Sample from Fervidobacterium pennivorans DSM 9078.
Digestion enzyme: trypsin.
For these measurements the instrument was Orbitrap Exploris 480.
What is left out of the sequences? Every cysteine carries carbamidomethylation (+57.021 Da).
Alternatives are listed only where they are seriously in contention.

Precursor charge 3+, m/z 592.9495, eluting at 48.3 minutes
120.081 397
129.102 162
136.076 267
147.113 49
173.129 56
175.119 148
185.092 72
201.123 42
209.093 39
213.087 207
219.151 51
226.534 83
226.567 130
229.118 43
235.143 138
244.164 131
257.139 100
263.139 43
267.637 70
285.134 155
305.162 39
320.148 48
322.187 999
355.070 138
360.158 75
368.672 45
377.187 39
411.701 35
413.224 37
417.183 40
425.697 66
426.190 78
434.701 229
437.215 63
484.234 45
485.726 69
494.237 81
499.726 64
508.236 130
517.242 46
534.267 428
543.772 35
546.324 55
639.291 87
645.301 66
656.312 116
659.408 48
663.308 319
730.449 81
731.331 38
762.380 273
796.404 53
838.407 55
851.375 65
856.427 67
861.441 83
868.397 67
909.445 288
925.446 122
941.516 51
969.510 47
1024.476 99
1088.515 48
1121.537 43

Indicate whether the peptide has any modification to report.
No, none to report.

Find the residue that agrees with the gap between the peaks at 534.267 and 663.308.
With a residue mass of 129.043, glutamate (E) matches the gap of 129.041.

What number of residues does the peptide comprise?
A total of 14 residues.

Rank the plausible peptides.
HFKENPDFVEPDFR
Est. probability: 0.99
Alternative assignments: none found

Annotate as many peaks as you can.
120.081 immonium F
175.119 y1
185.092 internal PD-CO
201.123 internal VE-CO
213.087 internal PD
229.118 internal VE
257.139 a2
267.637 y4^2
285.134 b2
305.162 y2-NH3
320.148 b5-NH3^2
322.187 y2
360.158 internal PDF
368.672 b6-NH3^2
377.187 b6^2
425.697 b7-H2O^2
426.190 b7-NH3^2
434.701 b7^2
437.215 y3
499.726 b8-NH3^2
508.236 b8^2
517.242 y4-NH3
534.267 y4
639.291 b5-NH3
645.301 y5-H2O
656.312 b5
663.308 y5
762.380 y6
851.375 b7-NH3
868.397 b7
909.445 y7
1024.476 y8
1121.537 y9

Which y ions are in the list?
y1, y2, y3, y4, y5, y6, y7, y8 and y9.

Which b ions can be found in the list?
b2, b5, b6, b7 and b8.